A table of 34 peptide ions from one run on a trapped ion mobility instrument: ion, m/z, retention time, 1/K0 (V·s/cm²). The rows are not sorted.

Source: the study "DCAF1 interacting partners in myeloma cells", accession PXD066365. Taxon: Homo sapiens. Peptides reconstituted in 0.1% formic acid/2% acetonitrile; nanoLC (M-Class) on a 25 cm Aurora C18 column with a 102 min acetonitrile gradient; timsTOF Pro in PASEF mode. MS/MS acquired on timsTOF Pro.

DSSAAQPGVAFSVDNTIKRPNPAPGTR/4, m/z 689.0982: 66.3 min, 1/K0 0.963
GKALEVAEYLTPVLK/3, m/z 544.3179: 90.2 min, 1/K0 0.826
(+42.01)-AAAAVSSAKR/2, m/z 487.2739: 34.9 min, 1/K0 0.826
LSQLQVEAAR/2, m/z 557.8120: 46.7 min, 1/K0 0.849
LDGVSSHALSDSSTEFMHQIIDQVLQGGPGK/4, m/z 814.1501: 109.6 min, 1/K0 1.012
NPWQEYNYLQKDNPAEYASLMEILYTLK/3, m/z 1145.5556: 113.5 min, 1/K0 1.085
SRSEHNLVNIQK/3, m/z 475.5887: 17.5 min, 1/K0 0.776
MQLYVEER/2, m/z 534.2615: 54.5 min, 1/K0 0.865
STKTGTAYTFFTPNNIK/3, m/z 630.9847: 70.0 min, 1/K0 0.862
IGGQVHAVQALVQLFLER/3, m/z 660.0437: 110.6 min, 1/K0 0.864
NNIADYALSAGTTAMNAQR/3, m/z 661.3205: 89.2 min, 1/K0 0.944
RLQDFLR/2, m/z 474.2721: 53.7 min, 1/K0 0.820
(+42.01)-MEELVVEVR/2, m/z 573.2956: 98.7 min, 1/K0 0.902
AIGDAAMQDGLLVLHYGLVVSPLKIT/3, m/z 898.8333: 114.0 min, 1/K0 1.120
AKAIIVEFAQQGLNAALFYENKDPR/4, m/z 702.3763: 103.8 min, 1/K0 0.974
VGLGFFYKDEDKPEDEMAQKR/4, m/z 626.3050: 68.5 min, 1/K0 0.861
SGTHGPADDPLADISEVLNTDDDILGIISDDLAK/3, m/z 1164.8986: 118.9 min, 1/K0 1.069
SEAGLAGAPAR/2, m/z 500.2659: 34.9 min, 1/K0 0.785
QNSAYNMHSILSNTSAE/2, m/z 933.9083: 69.7 min, 1/K0 1.079
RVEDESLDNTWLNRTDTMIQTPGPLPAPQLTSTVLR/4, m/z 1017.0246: 102.5 min, 1/K0 0.930
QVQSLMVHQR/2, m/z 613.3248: 36.1 min, 1/K0 0.921
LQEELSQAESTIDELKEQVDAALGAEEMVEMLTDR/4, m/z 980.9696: 118.7 min, 1/K0 1.177
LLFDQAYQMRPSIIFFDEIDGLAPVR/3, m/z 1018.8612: 114.2 min, 1/K0 1.038
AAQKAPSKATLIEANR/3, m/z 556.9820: 33.3 min, 1/K0 0.847
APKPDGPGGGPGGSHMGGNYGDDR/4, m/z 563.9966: 37.1 min, 1/K0 0.841
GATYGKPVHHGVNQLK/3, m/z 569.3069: 13.6 min, 1/K0 0.857
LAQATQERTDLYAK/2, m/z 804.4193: 40.7 min, 1/K0 1.076
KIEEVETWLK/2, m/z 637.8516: 66.7 min, 1/K0 0.927
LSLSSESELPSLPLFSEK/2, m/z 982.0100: 104.5 min, 1/K0 1.141
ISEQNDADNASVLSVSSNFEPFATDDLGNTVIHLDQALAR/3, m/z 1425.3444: 112.0 min, 1/K0 1.229
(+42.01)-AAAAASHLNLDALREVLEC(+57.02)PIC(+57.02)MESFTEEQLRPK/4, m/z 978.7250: 114.8 min, 1/K0 1.178
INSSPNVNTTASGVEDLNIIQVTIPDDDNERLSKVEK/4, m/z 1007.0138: 93.1 min, 1/K0 1.048
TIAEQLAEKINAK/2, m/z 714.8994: 68.0 min, 1/K0 1.003
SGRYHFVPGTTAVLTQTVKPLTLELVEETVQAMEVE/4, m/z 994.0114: 114.3 min, 1/K0 0.977